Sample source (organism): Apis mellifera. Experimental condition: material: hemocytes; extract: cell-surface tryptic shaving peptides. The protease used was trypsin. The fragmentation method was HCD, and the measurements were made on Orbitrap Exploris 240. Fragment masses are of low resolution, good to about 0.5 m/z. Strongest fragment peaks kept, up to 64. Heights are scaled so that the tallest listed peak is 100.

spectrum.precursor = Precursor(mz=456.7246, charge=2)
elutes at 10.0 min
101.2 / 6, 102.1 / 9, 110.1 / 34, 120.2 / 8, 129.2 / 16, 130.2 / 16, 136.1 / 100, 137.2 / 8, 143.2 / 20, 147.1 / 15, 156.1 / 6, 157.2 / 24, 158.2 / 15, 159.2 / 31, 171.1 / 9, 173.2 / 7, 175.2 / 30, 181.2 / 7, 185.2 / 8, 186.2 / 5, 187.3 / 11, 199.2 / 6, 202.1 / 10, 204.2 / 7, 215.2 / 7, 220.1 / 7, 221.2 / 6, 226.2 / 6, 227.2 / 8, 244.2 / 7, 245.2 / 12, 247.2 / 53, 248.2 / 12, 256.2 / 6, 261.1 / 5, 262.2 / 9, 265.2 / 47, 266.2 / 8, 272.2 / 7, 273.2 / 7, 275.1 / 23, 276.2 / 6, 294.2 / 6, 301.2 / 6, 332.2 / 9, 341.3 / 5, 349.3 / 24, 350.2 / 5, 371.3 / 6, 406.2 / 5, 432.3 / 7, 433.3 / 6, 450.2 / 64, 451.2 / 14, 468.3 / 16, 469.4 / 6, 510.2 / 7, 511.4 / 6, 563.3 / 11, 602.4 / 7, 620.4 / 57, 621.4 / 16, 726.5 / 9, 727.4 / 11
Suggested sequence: EYGLTSSR
Estimated probability: 99%
Other possibilities: -
PTMs: none
Elemental formula: C38H61N11O15
Explained intensity: 50%
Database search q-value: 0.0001
Annotation: y1 175.2, y2 262.2, y3 349.3, y4 450.2, y5 563.3, y6 620.4, b3 350.2, y1-H2O 157.2, y2-H2O 244.2, y2-NH3 245.2, y4-H2O 432.3, y6-H2O 602.4, b2-H2O 275.1, a1 102.1, a2 265.2, b3-H2O or y3-NH3 332.2, Imm-Y 136.1, y4 13C 451.2, y6 13C 621.4